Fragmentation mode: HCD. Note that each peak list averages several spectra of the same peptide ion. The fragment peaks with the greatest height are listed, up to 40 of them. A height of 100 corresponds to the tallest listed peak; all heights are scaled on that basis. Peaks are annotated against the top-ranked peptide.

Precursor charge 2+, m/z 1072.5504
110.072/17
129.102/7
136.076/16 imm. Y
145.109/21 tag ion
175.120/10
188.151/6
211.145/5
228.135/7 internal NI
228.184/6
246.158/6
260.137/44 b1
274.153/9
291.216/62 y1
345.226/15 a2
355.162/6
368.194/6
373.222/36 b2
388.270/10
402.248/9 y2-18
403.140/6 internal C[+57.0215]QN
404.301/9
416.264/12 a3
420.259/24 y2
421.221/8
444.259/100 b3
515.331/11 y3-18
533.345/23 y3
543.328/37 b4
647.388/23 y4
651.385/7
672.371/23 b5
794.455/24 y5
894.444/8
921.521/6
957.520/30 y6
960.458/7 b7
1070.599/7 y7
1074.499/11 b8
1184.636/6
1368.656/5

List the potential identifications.
- [+144.1021]-DIAVEC[+57.0215]QNIYFNLEK[+144.1021] | high, 99%